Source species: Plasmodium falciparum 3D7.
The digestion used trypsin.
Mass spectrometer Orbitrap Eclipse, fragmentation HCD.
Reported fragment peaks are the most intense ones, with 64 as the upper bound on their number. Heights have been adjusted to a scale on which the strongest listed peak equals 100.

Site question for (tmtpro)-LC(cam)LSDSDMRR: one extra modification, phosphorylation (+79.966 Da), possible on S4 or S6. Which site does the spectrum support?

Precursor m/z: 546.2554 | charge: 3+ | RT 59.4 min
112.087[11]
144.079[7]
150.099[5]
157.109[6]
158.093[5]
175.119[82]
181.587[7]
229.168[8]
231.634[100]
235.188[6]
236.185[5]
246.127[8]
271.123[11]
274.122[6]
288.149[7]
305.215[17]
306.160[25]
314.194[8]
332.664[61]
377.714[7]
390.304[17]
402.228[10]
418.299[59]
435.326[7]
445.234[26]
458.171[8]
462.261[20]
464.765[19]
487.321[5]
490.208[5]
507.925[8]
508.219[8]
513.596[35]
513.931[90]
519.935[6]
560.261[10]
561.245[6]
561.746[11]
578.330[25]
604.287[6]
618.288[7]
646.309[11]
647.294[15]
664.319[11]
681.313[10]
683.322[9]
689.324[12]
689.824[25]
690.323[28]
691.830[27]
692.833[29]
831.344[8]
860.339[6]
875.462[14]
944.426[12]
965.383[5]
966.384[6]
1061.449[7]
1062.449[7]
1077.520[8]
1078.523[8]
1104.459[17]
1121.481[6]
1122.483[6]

The answer is S4, corresponding to (tmtpro)-LC(cam)LS(ph)DSDMRR. The fragment evidence, y5^2 at 332.664 and y5 at 664.319, agrees with S4 but not with S6.

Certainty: 99%
Peaks accounted for: y1 = 175.119, y3 = 462.261, y3^2 = 231.634, y5 = 664.319, y5^2 = 332.664, b1 = 418.299, b2 = 578.330, y1-H2O = 157.109, y1-NH3 = 158.093, y2-NH3 = 314.194, y3-NH3 = 445.234, y4-NH3 = 560.261, y5-H2O = 646.309, y5-NH3 = 647.294, y9-H3PO4 = 1121.481, y9-H3PO4^2 = 561.245, b5-H3PO4 = 875.462, b7-H3PO4 = 1077.520, a1 = 390.304, parent-H3PO4^3 = 513.596, int. C(cam)L-CO = 246.127, int. C(cam)L = 274.122, int. MR = 288.149, int. SDMR = 490.208, imm R-NH3 = 112.087, cleaved tag = 305.215, b7-H3PO4 13C = 1078.523, y9-H3PO4 13C = 1122.483